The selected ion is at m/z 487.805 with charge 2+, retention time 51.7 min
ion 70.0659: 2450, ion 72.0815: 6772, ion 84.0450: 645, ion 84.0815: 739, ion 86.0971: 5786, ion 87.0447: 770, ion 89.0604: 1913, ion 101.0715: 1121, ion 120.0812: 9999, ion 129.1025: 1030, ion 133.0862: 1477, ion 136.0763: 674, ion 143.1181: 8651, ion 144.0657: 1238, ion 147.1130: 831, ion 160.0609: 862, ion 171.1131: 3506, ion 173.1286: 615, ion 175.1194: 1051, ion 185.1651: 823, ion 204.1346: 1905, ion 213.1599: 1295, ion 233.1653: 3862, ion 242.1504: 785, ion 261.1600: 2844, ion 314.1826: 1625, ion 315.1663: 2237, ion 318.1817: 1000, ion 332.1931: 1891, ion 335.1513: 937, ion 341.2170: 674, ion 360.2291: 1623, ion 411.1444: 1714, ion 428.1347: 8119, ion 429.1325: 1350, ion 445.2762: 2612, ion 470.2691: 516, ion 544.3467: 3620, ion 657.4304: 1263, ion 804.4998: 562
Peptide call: AVFIVLQGK
Est. probability: 99%
Alternative assignments: none close
PTMs: none; Molecular formula: C47H79N11O11; Theoretical neutral mass: 973.5961 Da; Matched intensity: 74%; Bond coverage: 7 of 8; Observed mass: 973.595 Da; Cleavage: one end was not made by the enzyme; Stretches of unproven order: A1-V2
Peak assignments:
72.0815 imm(V)
84.0450 imm(Q-NH3)
84.0815 imm(K-NH3)
86.0971 imm(L/I)
101.0715 imm(Q)
120.0812 imm(F)
129.1025 y1-H2O
143.1181 a2
147.1130 y1
171.1131 b2
185.1651 int IV-CO
204.1346 y2
213.1599 int IV
233.1653 int FI-CO
242.1504 int LQ
261.1600 int FI
314.1826 y3-H2O
315.1663 y3-NH3
318.1817 b3
332.1931 y3
341.2170 int VLQ
360.2291 int VFI
445.2762 y4
544.3467 y5
657.4304 y6
804.4998 y7

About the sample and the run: Taxon: Arabidopsis thaliana. Recorded for this sample: strain: Col-0; genotype: wild type; extract: heat-stable protein fraction. The digestion used trypsin. Acquisition details: instrument Q Exactive HF, fragmentation HCD.